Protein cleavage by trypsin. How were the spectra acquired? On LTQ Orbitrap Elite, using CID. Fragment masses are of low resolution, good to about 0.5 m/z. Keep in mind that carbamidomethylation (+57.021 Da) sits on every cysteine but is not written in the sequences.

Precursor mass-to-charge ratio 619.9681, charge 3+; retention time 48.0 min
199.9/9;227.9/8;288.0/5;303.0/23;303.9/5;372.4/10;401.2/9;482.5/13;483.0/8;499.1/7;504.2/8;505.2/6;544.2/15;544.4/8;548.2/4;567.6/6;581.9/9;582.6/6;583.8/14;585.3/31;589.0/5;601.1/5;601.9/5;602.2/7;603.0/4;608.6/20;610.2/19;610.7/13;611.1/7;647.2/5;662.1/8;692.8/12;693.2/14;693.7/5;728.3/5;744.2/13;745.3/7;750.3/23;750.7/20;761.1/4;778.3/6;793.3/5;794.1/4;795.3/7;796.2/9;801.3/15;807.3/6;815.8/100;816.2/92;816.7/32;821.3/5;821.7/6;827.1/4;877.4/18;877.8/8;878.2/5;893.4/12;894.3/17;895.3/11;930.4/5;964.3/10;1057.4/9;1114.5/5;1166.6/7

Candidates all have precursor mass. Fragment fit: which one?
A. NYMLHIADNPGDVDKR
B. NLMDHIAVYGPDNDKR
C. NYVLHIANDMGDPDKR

Result: B, NLMDHIAVYGPDNDKR.

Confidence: 99%
Fragment assignments: 815.8 is y14(2+), 750.3 is y13(2+), 303.0 is y2, 894.3 is b8, 801.3 is y7, 544.2 is y14(3+), 693.2 is y12(2+), 744.2 is y6, 482.5 is y8(2+), 895.3 is b8 M+1, 964.3 is y8, 581.9 is y15(3+), 1057.4 is b9, 401.2 is y7(2+), 745.3 is y6 M+1, 795.3 is b7, 567.6 is y10(2+), 647.2 is y5, 1114.5 is b10